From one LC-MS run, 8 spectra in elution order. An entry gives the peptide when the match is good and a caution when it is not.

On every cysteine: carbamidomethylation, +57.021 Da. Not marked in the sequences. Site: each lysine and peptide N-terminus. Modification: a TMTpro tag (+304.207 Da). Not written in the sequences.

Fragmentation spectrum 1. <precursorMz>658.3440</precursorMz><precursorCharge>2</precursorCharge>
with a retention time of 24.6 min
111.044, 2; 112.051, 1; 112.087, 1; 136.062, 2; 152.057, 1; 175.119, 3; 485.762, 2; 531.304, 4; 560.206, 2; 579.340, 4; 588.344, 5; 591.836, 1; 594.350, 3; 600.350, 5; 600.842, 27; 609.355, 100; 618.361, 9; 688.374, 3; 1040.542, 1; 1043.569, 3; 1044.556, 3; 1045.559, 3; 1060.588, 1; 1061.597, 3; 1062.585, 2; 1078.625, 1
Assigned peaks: 112.087 [imm. R-NH3], 175.119 [y1], 609.355 [precursor-H3PO4++], 688.374 [y8]
Interpretation: S(ph)RGLAGASGR
Posterior probability: 0.40

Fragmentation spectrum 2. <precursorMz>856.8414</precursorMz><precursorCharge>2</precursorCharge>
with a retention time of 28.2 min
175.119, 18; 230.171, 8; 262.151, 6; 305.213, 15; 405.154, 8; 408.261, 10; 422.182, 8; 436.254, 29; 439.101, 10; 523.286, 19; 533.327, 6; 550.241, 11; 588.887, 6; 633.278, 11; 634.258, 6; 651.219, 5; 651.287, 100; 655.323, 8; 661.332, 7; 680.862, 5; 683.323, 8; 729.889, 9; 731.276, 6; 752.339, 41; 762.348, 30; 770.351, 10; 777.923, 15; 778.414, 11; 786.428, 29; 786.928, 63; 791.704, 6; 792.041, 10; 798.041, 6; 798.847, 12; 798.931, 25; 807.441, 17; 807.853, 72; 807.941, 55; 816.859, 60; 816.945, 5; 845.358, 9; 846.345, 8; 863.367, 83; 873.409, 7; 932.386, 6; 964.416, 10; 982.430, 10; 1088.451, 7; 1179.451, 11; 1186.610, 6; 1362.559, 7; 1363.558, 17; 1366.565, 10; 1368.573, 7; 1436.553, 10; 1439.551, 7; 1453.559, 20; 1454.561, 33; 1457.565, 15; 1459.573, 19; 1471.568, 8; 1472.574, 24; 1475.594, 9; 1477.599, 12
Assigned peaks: 175.119 [y1], 262.151 [y2], 305.213 [tag ion], 405.154 [y3-NH3], 408.261 [a1], 422.182 [y3], 436.254 [b1], 523.286 [b2], 550.241 [y4], 633.278 [y5-H2O], 634.258 [y5-NH3], 651.287 [y5], 655.323 [a3], 683.323 [b3], 752.339 [b4-H3PO4], 807.853 [precursor-H3PO4++], 845.358 [y7-H2O], 846.345 [y7-NH3], 863.367 [y7], 932.386 [y8-H3PO4], 964.416 [b6-H3PO4], 1179.451 [y10-H3PO4]
Interpretation: MSCS(ph)PDTQCSR
Posterior probability: 0.99
Formula: C56[13C]7H107N18[15N]2O27PS3 | Order not fixed by the main ion series: P5-D6

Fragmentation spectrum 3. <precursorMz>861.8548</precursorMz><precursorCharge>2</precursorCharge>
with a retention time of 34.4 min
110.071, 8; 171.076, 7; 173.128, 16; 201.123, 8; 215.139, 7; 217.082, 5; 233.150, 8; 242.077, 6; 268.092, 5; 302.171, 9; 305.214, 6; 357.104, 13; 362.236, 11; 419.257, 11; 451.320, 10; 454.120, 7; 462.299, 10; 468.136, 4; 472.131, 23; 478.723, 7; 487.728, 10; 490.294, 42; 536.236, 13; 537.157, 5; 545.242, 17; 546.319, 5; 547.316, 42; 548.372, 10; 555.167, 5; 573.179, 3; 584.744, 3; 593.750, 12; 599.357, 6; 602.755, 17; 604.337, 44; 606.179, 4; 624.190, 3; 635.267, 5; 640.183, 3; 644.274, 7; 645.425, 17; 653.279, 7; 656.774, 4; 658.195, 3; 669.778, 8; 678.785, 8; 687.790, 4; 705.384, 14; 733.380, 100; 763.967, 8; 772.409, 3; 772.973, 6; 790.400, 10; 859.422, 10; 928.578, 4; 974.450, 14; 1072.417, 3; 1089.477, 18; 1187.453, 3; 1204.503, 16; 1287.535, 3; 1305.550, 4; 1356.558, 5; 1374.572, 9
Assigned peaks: 173.128 [internal SL-CO], 201.123 [internal SL], 215.139 [y2-H2O], 217.082 [internal DT], 233.150 [y2], 302.171 [y3-H2O], 305.214 [tag ion], 362.236 [b1], 419.257 [b2], 462.299 [a3], 490.294 [b3], 547.316 [b4], 604.337 [b5], 705.384 [a6], 733.380 [b6], 790.400 [b7], 859.422 [b8-H3PO4], 974.450 [b9-H3PO4], 1072.417 [b9], 1089.477 [b10-H3PO4], 1187.453 [b10], 1204.503 [b11-H3PO4], 1305.550 [b12-H3PO4]
Interpretation: GGAGGEGS(ph)DDDTSLT
Posterior probability: 0.99
Formula: C58[13C]7H105N16[15N]2O34P | Order not fixed by the main ion series: S8-D9, D11-S13, L14-T15

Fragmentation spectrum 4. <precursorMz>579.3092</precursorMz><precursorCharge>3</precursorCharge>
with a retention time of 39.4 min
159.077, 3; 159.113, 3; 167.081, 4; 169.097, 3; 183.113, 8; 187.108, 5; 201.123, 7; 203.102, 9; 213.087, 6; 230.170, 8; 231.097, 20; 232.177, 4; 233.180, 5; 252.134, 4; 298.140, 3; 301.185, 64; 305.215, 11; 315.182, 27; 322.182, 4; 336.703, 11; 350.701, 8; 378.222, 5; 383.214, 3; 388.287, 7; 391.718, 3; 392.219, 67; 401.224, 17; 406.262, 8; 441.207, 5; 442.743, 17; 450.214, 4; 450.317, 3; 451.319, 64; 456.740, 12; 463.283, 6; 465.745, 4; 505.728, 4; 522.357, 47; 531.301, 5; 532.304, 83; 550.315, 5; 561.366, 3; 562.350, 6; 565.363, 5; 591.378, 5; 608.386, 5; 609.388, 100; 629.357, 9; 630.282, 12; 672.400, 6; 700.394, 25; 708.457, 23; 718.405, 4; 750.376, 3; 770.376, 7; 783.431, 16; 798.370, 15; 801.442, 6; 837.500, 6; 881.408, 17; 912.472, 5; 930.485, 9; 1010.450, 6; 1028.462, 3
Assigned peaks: 159.077 [internal SA], 159.113 [internal VS-CO], 169.097 [internal PA], 187.108 [internal VS], 203.102 [internal TE-CO], 213.087 [internal TE-H2O], 231.097 [internal TE], 305.215 [tag ion], 406.262 [b1], 451.319 [y1], 463.283 [b2], 522.357 [y2], 532.304 [b3-H3PO4], 591.378 [y3-H2O], 609.388 [y3], 629.357 [b4-H3PO4], 630.282 [b3], 700.394 [b5-H3PO4], 708.457 [y4], 770.376 [a5], 798.370 [b5], 801.442 [b6-H3PO4], 837.500 [y5], 881.408 [b6-H2O], 930.485 [b7-H3PO4], 1010.450 [b7-H2O], 1028.462 [b7]
Interpretation: TGS(ph)PATEVSAK
Posterior probability: 0.99
Formula: C59[13C]14H125N14[15N]4O27P | Order not fixed by the main ion series: P4-A5

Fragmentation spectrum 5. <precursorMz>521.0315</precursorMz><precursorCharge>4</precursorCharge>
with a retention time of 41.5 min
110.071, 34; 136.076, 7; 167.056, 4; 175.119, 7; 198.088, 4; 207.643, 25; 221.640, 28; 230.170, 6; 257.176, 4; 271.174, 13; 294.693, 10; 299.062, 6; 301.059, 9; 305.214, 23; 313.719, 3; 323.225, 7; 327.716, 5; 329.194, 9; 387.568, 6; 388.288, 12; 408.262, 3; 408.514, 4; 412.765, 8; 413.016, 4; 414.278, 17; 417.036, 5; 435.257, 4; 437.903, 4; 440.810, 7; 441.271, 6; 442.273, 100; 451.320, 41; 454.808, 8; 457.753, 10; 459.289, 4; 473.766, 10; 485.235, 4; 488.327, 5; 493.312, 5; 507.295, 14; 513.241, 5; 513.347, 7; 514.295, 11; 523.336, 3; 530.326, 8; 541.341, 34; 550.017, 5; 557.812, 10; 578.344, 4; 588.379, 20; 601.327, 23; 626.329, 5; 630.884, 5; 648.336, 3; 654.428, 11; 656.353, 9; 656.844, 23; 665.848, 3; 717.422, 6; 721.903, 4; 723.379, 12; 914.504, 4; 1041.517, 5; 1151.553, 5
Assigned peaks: 110.071 [imm. H], 221.640 [b1++], 271.174 [b2++], 294.693 [y2++], 305.214 [tag ion], 327.716 [b3++], 414.278 [a1], 442.273 [b1], 451.320 [y1], 457.753 [y5-H3PO4++], 513.347 [a2], 514.295 [y6-H3PO4++], 523.336 [b2-H2O], 541.341 [b2], 557.812 [y7-H3PO4++], 588.379 [y2], 601.327 [y8-H3PO4++], 654.428 [b3], 717.422 [y3], 721.903 [y10-H3PO4++], 914.504 [y5-H3PO4]
Interpretation: HVLQSSLS(ph)QEHK
Posterior probability: 0.99
Formula: C75[13C]14H148N21[15N]4O29P | Order not fixed by the main ion series: Q4-Q9

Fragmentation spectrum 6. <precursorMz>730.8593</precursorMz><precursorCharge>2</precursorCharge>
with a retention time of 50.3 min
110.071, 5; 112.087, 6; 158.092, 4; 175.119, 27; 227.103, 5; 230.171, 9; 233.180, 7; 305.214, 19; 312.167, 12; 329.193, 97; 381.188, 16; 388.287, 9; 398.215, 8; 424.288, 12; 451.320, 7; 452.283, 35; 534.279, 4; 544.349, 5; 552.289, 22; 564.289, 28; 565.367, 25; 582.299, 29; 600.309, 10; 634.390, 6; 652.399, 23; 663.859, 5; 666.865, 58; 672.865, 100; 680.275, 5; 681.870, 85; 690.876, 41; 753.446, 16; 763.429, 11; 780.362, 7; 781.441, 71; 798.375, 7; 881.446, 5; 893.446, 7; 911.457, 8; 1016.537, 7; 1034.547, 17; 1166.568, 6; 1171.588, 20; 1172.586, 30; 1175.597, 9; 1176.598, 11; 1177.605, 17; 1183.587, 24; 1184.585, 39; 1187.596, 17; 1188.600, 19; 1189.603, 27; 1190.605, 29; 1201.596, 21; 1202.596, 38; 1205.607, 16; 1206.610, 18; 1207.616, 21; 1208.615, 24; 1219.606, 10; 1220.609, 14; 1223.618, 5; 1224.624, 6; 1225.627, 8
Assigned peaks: 112.087 [imm. R-NH3], 158.092 [y1-NH3], 175.119 [y1], 305.214 [tag ion], 312.167 [y3-NH3], 329.193 [y3], 398.215 [y4-H3PO4], 424.288 [a1], 452.283 [b1], 565.367 [b2], 582.299 [y6-H3PO4], 634.390 [b3-H2O], 652.399 [b3], 680.275 [y6], 681.870 [precursor-H3PO4++], 753.446 [a4], 763.429 [b4-H2O], 781.441 [b4], 798.375 [y8-H3PO4], 911.457 [y9-H3PO4], 1034.547 [b7-H3PO4]
Interpretation: FLSEPSS(ph)PGR
Posterior probability: 0.95
Formula: C55[13C]7H99N14[15N]2O22P | Order not fixed by the main ion series: P5-S7, P8-G9

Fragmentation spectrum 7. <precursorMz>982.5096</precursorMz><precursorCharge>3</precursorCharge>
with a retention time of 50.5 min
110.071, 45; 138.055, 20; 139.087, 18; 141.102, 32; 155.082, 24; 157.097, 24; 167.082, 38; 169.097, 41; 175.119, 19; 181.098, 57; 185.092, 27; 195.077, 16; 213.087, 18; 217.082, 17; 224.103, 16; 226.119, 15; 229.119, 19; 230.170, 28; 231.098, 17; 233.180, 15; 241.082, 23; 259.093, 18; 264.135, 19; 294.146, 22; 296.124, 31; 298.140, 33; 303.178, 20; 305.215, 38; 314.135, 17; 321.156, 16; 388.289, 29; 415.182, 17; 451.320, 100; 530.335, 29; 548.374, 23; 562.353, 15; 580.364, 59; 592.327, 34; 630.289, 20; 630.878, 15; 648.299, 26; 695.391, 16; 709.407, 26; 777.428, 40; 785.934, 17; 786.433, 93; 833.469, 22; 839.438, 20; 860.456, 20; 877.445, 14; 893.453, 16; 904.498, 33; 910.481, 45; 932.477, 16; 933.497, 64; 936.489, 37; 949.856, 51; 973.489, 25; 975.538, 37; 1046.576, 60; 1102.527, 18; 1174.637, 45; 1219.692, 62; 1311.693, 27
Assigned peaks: 110.071 [imm. H], 175.119 [y1], 303.178 [y2], 305.215 [tag ion], 530.335 [b2-H3PO4], 833.469 [y7], 877.445 [b12-NH3++], 893.453 [b5-H2O], 904.498 [y8], 975.538 [y9], 1046.576 [y10], 1174.637 [y11], 1311.693 [y12]
Interpretation: RS(ph)PVSPQLQQQHQAAAAAFLQQR as its M+1 isotope
Posterior probability: 0.40
Next best: RS(ph)PVSPQLQ(deam)QQHQAAAAAFLQQR (confidence 0.10); RS(ph)PVSPQLQQ(deam)QHQAAAAAFLQQR (confidence 0.10); RS(ph)PVSPQ(deam)LQQQHQAAAAAFLQQR (confidence 0.10)

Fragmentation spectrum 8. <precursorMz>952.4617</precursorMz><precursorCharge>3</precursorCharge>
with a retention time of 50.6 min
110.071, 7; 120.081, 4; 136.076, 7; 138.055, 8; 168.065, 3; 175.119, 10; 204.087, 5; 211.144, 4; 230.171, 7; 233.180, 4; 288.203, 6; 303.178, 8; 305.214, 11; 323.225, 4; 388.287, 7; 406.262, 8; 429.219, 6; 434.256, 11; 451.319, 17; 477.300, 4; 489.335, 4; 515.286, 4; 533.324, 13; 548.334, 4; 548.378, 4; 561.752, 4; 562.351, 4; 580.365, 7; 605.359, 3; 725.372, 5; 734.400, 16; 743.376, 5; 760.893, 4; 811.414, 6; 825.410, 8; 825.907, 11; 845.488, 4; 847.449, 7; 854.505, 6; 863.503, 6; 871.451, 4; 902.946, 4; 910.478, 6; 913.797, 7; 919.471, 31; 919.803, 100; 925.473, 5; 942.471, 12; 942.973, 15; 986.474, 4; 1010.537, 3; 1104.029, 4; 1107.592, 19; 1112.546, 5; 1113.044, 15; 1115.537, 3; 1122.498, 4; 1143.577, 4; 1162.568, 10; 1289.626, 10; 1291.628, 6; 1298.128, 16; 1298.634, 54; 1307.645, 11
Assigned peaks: 136.076 [imm. Y], 175.119 [y1], 303.178 [y2], 305.214 [tag ion], 406.262 [a1], 429.219 [y4-H3PO4], 434.256 [b1], 515.286 [b7++], 533.324 [b2], 725.372 [b10++], 743.376 [y8-H3PO4], 760.893 [b11++], 825.410 [b12++], 825.907 [b12++ iso1], 919.471 [precursor-H3PO4+++], 919.803 [precursor-H3PO4+++ iso1], 1010.537 [y11-H3PO4], 1107.592 [y12-H3PO4], 1112.546 [y22-H3PO4++], 1113.044 [y22-H3PO4++ iso1]
Interpretation: EVPGADRYQEAEPGPLGSAVGS(ph)QR as its M+1 isotope
Posterior probability: 0.70
Next best: EVPGADRYQEAEPGPLGS(ph)AVGSQR as its M+1 isotope (confidence 0.20)

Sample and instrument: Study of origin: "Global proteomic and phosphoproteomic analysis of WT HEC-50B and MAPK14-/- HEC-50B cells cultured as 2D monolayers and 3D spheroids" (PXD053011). The sample is from Homo sapiens. Sample conditions: strain: HEC-50B; material: cells; time: 12 days culture; extract: phosphopeptides (Fe-NTA enrichment); mixed conditions: wild type and MAPK14 knockout, 2D monolayer and 3D spheroid; fraction: 1. enzyme=trypsin. Acquisition: HCD on Orbitrap Exploris 480.